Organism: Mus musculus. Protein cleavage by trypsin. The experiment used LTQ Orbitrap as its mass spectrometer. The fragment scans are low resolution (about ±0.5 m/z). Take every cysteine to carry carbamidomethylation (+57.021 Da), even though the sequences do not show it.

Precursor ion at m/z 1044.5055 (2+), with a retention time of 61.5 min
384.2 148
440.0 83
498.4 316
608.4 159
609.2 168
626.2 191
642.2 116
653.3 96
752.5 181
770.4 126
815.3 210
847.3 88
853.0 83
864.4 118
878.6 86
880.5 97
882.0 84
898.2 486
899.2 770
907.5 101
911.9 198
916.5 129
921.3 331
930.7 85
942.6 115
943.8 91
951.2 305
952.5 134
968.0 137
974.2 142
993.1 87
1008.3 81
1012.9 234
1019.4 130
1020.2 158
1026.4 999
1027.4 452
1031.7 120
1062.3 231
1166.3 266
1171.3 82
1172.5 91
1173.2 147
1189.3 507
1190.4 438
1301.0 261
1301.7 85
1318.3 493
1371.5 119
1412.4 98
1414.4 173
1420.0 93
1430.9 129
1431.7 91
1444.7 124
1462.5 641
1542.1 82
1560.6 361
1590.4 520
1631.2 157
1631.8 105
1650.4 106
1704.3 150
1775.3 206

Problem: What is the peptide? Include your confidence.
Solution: VSQAAAELQQYCIQNACK[Label:13C(6)]
Chance of being right: 0.99
Alternatives: none close

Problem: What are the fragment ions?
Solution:
384.2,y3 +ACK[Label:13C(6)]
498.4,y4 +N
626.2,y5 +Q
899.2,y7 +CI
1062.3,y8 +Y
1318.3,y10 +QQ
1560.6,y12 +EL
1631.8,y13 +A
951.2,y16^2 +QAA
770.4,b8
898.2,b9 +Q
1026.4,b10 +Q
1189.3,b11 +Y
1462.5,b13 +CI
1590.4,b14 +Q
609.2,y5-NH3
1414.4,y11-NH3
440.0,b5-NH3
1008.3,b10-H2O
1171.3,b11-H2O
1027.4,b10 M+1

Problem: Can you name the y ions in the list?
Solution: y3, y4, y5, y7, y8, y10, y12, y13 and y16.